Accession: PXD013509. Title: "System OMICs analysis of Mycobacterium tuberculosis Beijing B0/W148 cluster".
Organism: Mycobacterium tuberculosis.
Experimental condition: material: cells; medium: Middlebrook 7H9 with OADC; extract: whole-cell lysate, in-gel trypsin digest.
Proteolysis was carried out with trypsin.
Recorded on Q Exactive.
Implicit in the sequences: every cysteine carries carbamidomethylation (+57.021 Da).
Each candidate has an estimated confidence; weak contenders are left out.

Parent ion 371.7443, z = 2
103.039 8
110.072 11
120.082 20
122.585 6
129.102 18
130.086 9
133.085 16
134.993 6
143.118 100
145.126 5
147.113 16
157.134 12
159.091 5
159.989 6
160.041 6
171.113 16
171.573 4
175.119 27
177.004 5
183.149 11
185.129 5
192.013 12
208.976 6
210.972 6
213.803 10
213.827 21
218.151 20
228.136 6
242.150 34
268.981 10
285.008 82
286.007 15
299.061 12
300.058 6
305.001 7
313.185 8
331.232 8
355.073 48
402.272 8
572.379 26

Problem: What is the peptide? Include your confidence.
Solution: GIGLAIAK
Confidence: almost certain

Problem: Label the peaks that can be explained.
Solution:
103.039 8 ?
110.072 11 ?
120.082 20 ?
122.585 6 ?
129.102 18 y1-H2O
130.086 9 y1-NH3
133.085 16 ?
134.993 6 ?
143.118 100 a2
145.126 5 ?
147.113 16 y1
157.134 12 ?
159.091 5 ?
159.989 6 ?
160.041 6 ?
171.113 16 b2
171.573 4 ?
175.119 27 ?
177.004 5 ?
183.149 11 ?
185.129 5 ?
192.013 12 ?
208.976 6 ?
210.972 6 ?
213.803 10 ?
213.827 21 ?
218.151 20 y2
228.136 6 b3
242.150 34 internal GLA
268.981 10 ?
285.008 82 ?
286.007 15 ?
299.061 12 ?
300.058 6 ?
305.001 7 ?
313.185 8 ?
331.232 8 y3
355.073 48 ?
402.272 8 y4
572.379 26 y6